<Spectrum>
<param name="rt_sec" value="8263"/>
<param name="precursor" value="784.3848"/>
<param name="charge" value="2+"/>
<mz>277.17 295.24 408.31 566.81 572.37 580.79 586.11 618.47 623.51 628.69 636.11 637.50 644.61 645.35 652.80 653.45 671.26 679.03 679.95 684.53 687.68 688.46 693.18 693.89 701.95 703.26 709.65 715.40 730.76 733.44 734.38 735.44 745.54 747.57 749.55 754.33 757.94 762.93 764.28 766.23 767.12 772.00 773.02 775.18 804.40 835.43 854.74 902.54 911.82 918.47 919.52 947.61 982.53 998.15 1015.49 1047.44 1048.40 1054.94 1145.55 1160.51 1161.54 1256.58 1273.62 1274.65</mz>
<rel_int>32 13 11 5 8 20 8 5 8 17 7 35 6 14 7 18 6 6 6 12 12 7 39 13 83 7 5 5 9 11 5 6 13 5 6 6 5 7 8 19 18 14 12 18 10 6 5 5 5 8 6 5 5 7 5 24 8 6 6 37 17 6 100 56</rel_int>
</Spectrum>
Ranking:
1. KIDNDFANELIEF (confidence 99%)
Mods: none | Elemental formula: C71H106N16O24 | Calculated monoisotopic mass: 1566.7566 Da | Error: -1.0 ppm | Bond coverage: 8 of 12 | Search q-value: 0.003
Interpreted peaks: 277.17: y2-H2O, 295.24: y2, 408.31: y3, 580.79: b10^2+, 586.11: b5, 637.50: b11^2+, 701.95: b12^2+, 715.40: b6-H2O, 733.44: b6, 734.38: b6 iso1, 764.28: y6, 775.18: p-H2O^2+, 804.40: b7, 835.43: y7, 918.47: b8, 982.53: y8, 1047.44: b9, 1048.40: b9 iso1, 1160.51: b10, 1161.54: b10 iso1, 1256.58: b11-NH3, 1273.62: b11, 1274.65: b11 iso1

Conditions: The sample under study is from Magallana gigas. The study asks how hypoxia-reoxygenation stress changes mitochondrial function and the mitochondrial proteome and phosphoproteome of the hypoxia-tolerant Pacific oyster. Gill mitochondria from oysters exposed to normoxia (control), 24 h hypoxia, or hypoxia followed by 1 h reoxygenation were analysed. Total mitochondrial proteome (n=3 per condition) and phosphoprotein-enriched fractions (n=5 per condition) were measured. Conditions of this sample: material: gill mitochondria; extract: phosphoprotein-enriched mitochondrial proteins. Proteolytic enzyme: trypsin. Precursors were fragmented using CID. MS2 resolution: low (0.5 m/z tolerance).